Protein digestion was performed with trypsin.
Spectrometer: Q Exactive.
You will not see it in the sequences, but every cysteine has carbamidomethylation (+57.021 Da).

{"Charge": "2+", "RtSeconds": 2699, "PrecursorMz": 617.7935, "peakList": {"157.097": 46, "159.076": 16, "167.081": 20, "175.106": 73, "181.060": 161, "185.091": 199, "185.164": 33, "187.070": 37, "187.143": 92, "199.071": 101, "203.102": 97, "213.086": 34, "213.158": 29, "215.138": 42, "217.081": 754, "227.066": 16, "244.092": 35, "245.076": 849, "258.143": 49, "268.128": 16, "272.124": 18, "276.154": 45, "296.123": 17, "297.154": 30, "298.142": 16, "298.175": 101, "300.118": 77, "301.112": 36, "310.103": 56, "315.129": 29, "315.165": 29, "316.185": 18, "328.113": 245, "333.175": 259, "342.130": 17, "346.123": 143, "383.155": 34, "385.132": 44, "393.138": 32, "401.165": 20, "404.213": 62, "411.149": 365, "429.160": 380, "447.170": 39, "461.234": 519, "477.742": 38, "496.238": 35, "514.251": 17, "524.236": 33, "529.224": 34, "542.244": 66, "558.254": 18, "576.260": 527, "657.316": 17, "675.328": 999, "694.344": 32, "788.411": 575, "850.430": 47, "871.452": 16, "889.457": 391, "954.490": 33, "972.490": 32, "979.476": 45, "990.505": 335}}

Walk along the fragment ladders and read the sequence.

Converting the precursor at m/z 617.7935 (2+) to neutral mass gives 1233.572 Da.

y ladder (C-terminus first), start = water + proton (19.018):
y2 276.154: +257.136 = possibly A + W, or E + K, or R + T (order not shown)
y3 333.175: +57.021 = G
y4 404.213: +71.038 = A
y5 461.234: +57.021 = G
y6 576.260: +115.026 = D
y7 675.328: +99.068 = V
y8 788.411: +113.083 = L/I
y9 889.457: +101.046 = T
y10 990.505: +101.048 = T
Last y ion to MH+: 244.07 = possibly D + E, or M(+15.99) + P (order not shown)

Start at 1.007 (a proton) and follow the b series from the N-terminus:
b2 245.076: +244.069 = possibly D + E, or M(+15.99) + P (order not shown)
b3 346.123: +101.047 = T
b4 447.170: +101.047 = T

Together the steps give [244.069 Da]TTLVDGAG[257.136 Da], with each open stretch written as its mass. Mass does not tell L from I, so L stands for either.

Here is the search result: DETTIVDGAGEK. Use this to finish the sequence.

Gap 244.069 -> DE (244.070)
Gap 257.136 -> EK (257.138)
Whole peptide: calculated 1233.572 Da, measured 1233.572.

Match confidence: 99%
Fragment assignments:
mz,ion
276.154,y2
333.175,y3
404.213,y4
461.234,y5
576.260,y6
675.328,y7
788.411,y8
889.457,y9
990.505,y10
245.076,b2
346.123,b3
447.170,b4
258.143,y2-H2O
315.165,y3-H2O
558.254,y6-H2O
657.316,y7-H2O
871.452,y9-H2O
972.490,y10-H2O
227.066,b2-H2O
328.113,b3-H2O
429.160,b4-H2O
542.244,b5-H2O
217.081,a2
159.076,internal GE-CO
175.106,internal TT-CO
185.091,internal TT-H2O
185.164,internal IV-CO
187.070,internal GE
187.143,internal TI-CO
203.102,internal TT
213.158,internal IV
215.138,internal TI
244.092,internal DGA
272.124,internal VDG
298.175,internal TTI-H2O
301.112,internal DGAG
315.129,internal GAGE
316.185,internal TTI